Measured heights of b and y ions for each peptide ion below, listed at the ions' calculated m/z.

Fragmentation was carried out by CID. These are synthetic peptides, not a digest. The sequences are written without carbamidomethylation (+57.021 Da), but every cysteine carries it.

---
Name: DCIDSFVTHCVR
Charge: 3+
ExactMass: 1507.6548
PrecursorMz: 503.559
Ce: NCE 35
mz_array: [617.31, 618.24, 560.76, 276.06, 389.15, 672.32, 459.73, 386.20, 571.28, 434.22, 336.67, 697.32, 175.12, 771.39, 274.19, 286.14, 591.21, 667.78, 837.34, 738.28, 538.23, 918.46, 938.39, 1005.49, 1075.45, 503.25]
intensity_array: [999, 828, 566, 263, 48, 45, 38, 37, 30, 24, 23, 13, 12, 9, 7, 6, 6, 5, 5, 5, 4, 2, 1, 1, 1, 1]
ion: ["y10²⁺", "b10²⁺", "y9²⁺", "b2", "b3", "y5", "y7²⁺", "y6²⁺", "y4", "y3", "y5²⁺", "y11²⁺", "y1", "y6", "y2", "y4²⁺", "b5", "b11²⁺", "b7", "b6", "b9²⁺", "y7", "b8", "y8", "b9", "y8²⁺"]

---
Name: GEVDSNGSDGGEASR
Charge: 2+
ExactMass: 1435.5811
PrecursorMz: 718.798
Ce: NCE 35
mz_array: [835.35, 625.77, 576.23, 576.27, 691.30, 1151.46, 1036.43, 949.40, 778.33, 333.19, 519.25, 861.32, 262.15, 1104.41, 488.20, 401.17, 602.24, 1175.44, 462.23, 286.14, 1262.48, 659.26, 746.30, 1250.52, 918.34, 975.36, 690.29, 418.18, 475.20]
intensity_array: [999, 964, 739, 739, 627, 618, 589, 534, 435, 291, 280, 240, 192, 176, 171, 155, 152, 151, 129, 120, 83, 82, 79, 70, 45, 42, 16, 6, 4]
ion: ["y9", "y13²⁺", "y12²⁺", "y6", "y7", "y12", "y11", "y10", "y8", "y3", "y5", "b9", "y2", "b12", "b5", "b4", "b6", "b13", "y4", "b3", "b14", "b7", "b8", "y13", "b10", "b11", "y14²⁺", "y9²⁺", "y10²⁺"]

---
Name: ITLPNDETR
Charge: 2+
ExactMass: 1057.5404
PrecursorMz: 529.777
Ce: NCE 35
mz_array: [731.33, 422.71, 844.42, 366.17, 215.14, 945.46, 276.17, 473.24, 405.21, 634.28, 328.22, 783.39, 654.35, 175.12, 884.44, 425.28, 317.64, 539.32, 260.62]
intensity_array: [999, 523, 306, 109, 100, 43, 32, 28, 26, 20, 17, 17, 13, 12, 9, 6, 4, 1, 1]
ion: ["y6", "y7²⁺", "y7", "y6²⁺", "b2", "y8", "y2", "y8²⁺", "y3", "y5", "b3", "b7", "b6", "y1", "b8", "b4", "y5²⁺", "b5", "y4²⁺"]

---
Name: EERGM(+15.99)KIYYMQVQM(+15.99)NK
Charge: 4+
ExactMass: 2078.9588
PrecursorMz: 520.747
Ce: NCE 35
mz_array: [723.33, 512.25, 536.25, 635.32, 659.30, 408.19, 439.87, 763.38, 318.16, 593.78, 772.87, 415.19, 382.19, 607.28, 558.27, 268.63, 645.29, 619.25, 472.22, 430.72, 667.32, 747.35, 607.97, 374.18, 447.71, 261.16, 310.13, 259.09, 894.42, 731.37, 515.58, 529.24, 836.89, 341.84, 396.19, 204.60, 910.41, 911.44, 208.10, 860.43, 804.88, 833.39, 147.11, 1057.48, 1023.49, 967.43, 1186.56]
intensity_array: [999, 739, 703, 575, 258, 148, 145, 145, 139, 114, 108, 90, 67, 66, 65, 64, 55, 47, 47, 42, 41, 38, 35, 32, 29, 27, 21, 19, 17, 15, 11, 10, 9, 9, 8, 6, 5, 3, 3, 3, 2, 1, 1, 1, 1, 1, 1]
ion: ["b11²⁺", "b8²⁺", "y4", "y5", "b10²⁺", "y3", "b10³⁺", "y6", "y5²⁺", "b9²⁺", "b12²⁺", "b3", "y6²⁺", "b14³⁺", "b13³⁺", "y4²⁺", "b15³⁺", "b5", "b4", "b7²⁺", "y10²⁺", "b6", "y14³⁺", "b6²⁺", "y7²⁺", "y2", "b5²⁺", "b2", "y7", "y11²⁺", "b12³⁺", "y8²⁺", "b13²⁺", "b8³⁺", "b9³⁺", "y3²⁺", "b14²⁺", "y14²⁺", "b3²⁺", "b7", "y12²⁺", "y13²⁺", "y1", "y8", "b8", "b15²⁺", "b9"]

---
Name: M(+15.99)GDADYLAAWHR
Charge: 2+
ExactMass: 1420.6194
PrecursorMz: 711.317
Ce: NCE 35
mz_array: [640.33, 569.29, 916.48, 498.26, 753.42, 1031.51, 1102.54, 506.16, 312.18, 782.30, 924.38, 853.34, 551.78, 609.29, 669.22, 1247.52, 320.09, 1110.46, 391.13, 637.80, 624.26, 458.74, 1274.59, 516.26, 1217.57, 205.06]
intensity_array: [999, 895, 880, 793, 653, 431, 369, 359, 318, 297, 281, 263, 244, 240, 214, 207, 195, 171, 149, 139, 127, 70, 69, 68, 51, 23]
ion: ["y5", "y4", "y7", "y3", "y6", "y8", "y9", "b5", "y2", "b7", "b9", "b8", "y9²⁺", "y10²⁺", "b6", "b11", "b3", "b10", "b4", "y11²⁺", "b11²⁺", "y7²⁺", "y11", "y8²⁺", "y10", "b2"]

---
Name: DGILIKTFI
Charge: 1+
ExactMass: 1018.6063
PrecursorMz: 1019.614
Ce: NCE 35
mz_array: [888.52, 741.45, 904.59, 512.31, 399.22, 508.31, 621.40, 640.40, 734.48, 286.14, 847.57, 380.22]
intensity_array: [999, 985, 487, 460, 397, 397, 196, 106, 104, 39, 15, 9]
ion: ["b8", "b7", "y8", "b5", "b4", "y4", "y5", "b6", "y6", "b3", "y7", "y3"]

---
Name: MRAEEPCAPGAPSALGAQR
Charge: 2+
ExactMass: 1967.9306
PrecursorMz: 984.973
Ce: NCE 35
mz_array: [1352.67, 1024.55, 617.27, 488.23, 945.39, 799.44, 1170.50, 1095.59, 1794.83, 1481.72, 805.88, 927.50, 870.48, 1538.71, 1681.80, 874.35, 1425.62, 798.37, 676.84, 1354.59, 919.45, 1255.62, 615.36, 1666.77, 634.28, 741.36, 897.92, 713.32, 544.32, 431.24, 550.24, 1267.56, 702.39, 1099.47, 1610.76, 1595.73, 1042.44, 769.86, 464.25, 841.40, 374.21, 628.31, 548.30, 521.73, 359.19, 288.15, 714.32, 1837.90, 303.18, 435.74]
intensity_array: [999, 466, 361, 211, 208, 197, 159, 157, 145, 131, 103, 84, 80, 62, 62, 62, 60, 49, 49, 45, 45, 43, 43, 39, 39, 36, 35, 34, 31, 29, 25, 25, 24, 24, 21, 19, 19, 18, 15, 14, 13, 13, 12, 11, 10, 10, 8, 6, 5, 5]
ion: ["y14", "y11", "b5", "b4", "b8", "y8", "b11", "y12", "b18", "y15", "y16²⁺", "y10", "y9", "b15", "y17", "b7", "b14", "b16²⁺", "y14²⁺", "b13", "y18²⁺", "y13", "y6", "b17", "b12²⁺", "y15²⁺", "b18²⁺", "b14²⁺", "y5", "y4", "b10²⁺", "b12", "y7", "b10", "y16", "b16", "b9", "b15²⁺", "y10²⁺", "y17²⁺", "y3", "y13²⁺", "y12²⁺", "b9²⁺", "b3", "b2", "b6", "y18", "y2", "y9²⁺"]